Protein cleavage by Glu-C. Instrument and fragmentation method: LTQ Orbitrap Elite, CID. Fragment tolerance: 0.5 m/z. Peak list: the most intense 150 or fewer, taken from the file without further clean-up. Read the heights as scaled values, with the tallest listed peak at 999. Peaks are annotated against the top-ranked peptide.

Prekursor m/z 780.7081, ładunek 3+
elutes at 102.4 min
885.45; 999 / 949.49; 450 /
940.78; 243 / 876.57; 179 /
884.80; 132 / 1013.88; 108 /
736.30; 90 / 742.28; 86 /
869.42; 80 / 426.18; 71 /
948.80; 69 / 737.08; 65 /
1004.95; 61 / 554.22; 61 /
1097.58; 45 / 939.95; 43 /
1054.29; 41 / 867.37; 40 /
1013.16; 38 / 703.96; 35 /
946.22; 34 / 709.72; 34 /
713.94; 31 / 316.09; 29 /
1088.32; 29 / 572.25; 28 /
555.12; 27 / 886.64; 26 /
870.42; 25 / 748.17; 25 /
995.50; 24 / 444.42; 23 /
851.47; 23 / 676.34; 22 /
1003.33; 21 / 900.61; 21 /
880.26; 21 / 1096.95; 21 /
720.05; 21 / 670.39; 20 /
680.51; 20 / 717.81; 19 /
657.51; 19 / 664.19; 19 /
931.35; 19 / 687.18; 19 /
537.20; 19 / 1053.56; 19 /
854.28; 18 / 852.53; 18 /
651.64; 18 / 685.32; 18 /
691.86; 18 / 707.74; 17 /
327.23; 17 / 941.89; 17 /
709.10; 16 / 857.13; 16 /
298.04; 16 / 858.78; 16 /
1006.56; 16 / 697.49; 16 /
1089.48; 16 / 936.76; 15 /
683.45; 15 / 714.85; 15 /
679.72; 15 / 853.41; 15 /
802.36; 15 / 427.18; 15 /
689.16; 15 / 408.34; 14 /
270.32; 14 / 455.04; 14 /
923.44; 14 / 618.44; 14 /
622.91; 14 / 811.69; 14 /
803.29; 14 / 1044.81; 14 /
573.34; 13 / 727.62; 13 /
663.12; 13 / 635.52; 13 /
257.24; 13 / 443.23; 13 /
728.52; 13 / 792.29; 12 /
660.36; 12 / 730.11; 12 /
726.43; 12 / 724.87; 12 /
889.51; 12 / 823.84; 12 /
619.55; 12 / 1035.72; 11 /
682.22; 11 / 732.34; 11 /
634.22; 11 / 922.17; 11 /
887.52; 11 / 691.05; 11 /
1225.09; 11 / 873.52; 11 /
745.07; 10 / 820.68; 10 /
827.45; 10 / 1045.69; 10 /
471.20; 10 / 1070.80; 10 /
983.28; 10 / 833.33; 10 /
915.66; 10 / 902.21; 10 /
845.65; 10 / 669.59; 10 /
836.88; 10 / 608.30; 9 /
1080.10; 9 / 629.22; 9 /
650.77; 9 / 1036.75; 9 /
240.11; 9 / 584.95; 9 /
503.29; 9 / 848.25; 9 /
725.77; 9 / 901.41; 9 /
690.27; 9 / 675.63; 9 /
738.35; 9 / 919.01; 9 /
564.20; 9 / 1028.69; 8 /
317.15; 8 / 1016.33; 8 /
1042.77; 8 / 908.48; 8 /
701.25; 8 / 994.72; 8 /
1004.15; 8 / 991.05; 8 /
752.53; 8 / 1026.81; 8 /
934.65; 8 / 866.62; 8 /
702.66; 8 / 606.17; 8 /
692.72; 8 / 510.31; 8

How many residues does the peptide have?
21 residues in total.

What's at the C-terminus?
Glutamate, i.e. E.

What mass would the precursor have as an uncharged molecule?
It is 2339.102 Da, since (m/z − 1.00728) × 3 gives that value.

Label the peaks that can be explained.
ion	m/z
b3	316.09
b4-H2O	426.18
b4-H2O isotope	427.18
b5-H2O	554.22
b5-H2O isotope	555.12
b5	572.25
b5 isotope	573.34
y13^2 or b13^2	736.30
a7 or y20-NH3^3	742.28
y16^2	885.45
y17-H2O^2	939.95
y17-NH3^2	940.78
y18^2	1013.16
b10	1097.58

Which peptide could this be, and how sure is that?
{"(+42.01)-GDTQQPTVLDRFAPHALDTSE": "99%"}

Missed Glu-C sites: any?
None were missed.

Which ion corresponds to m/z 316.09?
What appears at m/z 316.09 is b3, namely the first 3 residues (GDT), charge 1+.

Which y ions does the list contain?
y16 and y18.